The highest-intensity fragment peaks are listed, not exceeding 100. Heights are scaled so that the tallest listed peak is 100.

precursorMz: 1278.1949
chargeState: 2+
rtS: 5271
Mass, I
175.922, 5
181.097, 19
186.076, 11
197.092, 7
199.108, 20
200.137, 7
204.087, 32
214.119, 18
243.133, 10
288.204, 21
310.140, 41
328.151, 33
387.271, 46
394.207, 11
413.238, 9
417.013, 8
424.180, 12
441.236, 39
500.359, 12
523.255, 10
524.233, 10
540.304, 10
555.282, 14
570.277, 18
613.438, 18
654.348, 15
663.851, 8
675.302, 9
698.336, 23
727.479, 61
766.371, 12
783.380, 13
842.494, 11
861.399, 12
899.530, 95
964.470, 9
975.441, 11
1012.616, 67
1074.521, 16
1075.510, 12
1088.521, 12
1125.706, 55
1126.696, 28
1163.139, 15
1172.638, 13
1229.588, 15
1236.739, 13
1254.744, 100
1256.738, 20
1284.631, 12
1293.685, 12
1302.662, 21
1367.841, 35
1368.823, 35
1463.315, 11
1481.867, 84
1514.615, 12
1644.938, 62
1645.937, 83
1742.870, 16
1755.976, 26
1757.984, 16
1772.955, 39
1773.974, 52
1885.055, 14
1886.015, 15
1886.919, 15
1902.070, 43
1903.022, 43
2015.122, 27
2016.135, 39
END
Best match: VNPTELEQYNIEILGDNLIVIR
Certainty: 0.99
Elemental formula: C114H187N29O37 | Theoretical neutral mass: 2554.3643 Da | Bonds covered: 17 of 21 | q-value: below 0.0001 | Measured neutral mass: 2554.375 Da
Peak assignments: y2 (288.204), y3 (387.271), y4 (500.359), y5 (613.438), y6 (727.479), y7 (842.494), y8 (899.530), y9 (1012.616), y10 (1125.706), y11 (1254.744), y12 (1367.841), y13 (1481.867), y14 (1644.938), y16 (1902.070), y17 (2015.122), b2 (214.119), b6 (654.348), b7 (783.380), b9 (1074.521), y11-18 (1236.739), y15-17 (1755.976), y20-17^2 (1163.139), b2-17 (197.092), b4-18 (394.207), b5-18 (523.255), b5-17 (524.233), b7-17 (766.371), b11-17 (1284.631), int PT-18 (181.097), int PT (199.108), int EL (243.133), int PTE-18 (310.140), int PTE (328.151), int EILG (413.238), int PTEL (441.236), int PTELE (570.277), int PTELEQ (698.336), y14 iso1 (1645.937), y17 iso1 (2016.135)

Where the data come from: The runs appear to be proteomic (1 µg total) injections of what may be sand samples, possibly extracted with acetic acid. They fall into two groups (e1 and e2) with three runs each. Cleavage enzyme: trypsin. Fragmentation by HCD.